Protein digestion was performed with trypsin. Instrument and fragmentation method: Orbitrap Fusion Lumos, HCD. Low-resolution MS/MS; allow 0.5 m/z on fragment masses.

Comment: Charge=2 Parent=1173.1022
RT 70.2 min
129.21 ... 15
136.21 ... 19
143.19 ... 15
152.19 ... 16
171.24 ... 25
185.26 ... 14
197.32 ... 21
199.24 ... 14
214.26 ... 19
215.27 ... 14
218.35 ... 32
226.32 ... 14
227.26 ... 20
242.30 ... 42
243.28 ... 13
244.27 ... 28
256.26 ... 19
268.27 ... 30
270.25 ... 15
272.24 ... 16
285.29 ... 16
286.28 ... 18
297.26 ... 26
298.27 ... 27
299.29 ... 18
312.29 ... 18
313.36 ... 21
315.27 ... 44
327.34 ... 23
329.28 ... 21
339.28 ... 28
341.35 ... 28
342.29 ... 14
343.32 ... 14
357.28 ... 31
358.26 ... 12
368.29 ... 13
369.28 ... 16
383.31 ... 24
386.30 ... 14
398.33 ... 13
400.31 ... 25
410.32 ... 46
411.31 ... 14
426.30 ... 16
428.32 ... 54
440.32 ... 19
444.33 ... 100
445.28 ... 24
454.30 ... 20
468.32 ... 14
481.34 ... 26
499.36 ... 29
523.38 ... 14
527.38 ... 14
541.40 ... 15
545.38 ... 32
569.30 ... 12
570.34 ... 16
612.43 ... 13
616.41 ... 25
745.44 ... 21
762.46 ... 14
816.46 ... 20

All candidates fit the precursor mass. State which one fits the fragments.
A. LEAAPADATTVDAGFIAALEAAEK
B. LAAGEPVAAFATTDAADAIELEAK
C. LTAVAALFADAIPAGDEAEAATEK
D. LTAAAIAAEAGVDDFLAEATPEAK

The answer is D, LTAAAIAAEAGVDDFLAEATPEAK. Matched b and y fragment ions: 1 for A, 4 for B, 3 for C and 12 for D.

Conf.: 99%
Peak assignments: 129.21 = y1-18; 218.35 = y2; 268.27 = b3-18; 286.28 = b3; 329.28 = a4 or y3-18; 339.28 = b4-18; 357.28 = b4; 400.31 = a5; 410.32 = b5-18; 411.31 = b5-18 M+1; 426.30 = y4-18; 428.32 = b5; 444.33 = y4; 445.28 = y4 M+1; 523.38 = b6-18; 527.38 = y5-18; 541.40 = b6; 545.38 = y5; 612.43 = b7; 616.41 = y6; 745.44 = y7; 816.46 = y8